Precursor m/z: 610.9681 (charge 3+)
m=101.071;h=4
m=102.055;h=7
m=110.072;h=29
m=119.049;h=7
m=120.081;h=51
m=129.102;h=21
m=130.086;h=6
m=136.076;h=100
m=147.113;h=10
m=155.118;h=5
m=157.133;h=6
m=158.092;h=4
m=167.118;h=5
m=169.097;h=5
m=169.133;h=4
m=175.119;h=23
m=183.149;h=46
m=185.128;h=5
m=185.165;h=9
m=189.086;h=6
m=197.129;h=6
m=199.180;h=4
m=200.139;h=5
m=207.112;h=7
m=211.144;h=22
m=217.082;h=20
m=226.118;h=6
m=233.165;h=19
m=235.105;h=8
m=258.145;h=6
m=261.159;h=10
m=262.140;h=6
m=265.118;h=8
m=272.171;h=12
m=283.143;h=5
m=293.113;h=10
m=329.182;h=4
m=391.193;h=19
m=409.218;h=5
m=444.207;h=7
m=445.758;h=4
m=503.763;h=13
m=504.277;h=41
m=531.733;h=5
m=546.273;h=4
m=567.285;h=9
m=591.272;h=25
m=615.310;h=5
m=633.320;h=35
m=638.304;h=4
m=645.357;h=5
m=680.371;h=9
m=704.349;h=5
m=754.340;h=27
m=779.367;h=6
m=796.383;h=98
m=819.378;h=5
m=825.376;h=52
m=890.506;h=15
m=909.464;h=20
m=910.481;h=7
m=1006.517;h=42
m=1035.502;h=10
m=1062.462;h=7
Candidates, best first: {"KEADFYAPIYELSER": "99%"}
PTMs: none | Mass error: -0.6 ppm | Intensity explained: 70% | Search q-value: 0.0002 | Observed mass: 1829.882 Da
Ion assignments:
102.055 immonium E
120.081 immonium F
136.076 immonium Y
158.092 y1-NH3+
169.097 AP internal
175.119 y1+
183.149 PI-CO internal
189.086 SE-CO internal
211.144 PI internal
217.082 SE internal
258.145 b2+
265.118 YE-CO internal
293.113 YE internal
329.182 b3+
391.193 y3+
444.207 b4+
503.763 y8++
504.277 y4+
591.272 b5+
615.310 y5-H2O+
633.320 y5+
754.340 b6+
796.383 y6+
825.376 b7+
909.464 y7+
1006.517 y8+

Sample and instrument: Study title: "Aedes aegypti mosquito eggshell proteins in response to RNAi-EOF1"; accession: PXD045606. Material from Aedes aegypti aegypti was analysed. Sample conditions: material: eggshell from mature ovarian follicles; extract: 6 M guanidine hydrochloride extraction, gel band; time: 4 days after blood meal. For digestion, trypsin was used. Spectra were acquired on Q Exactive Plus.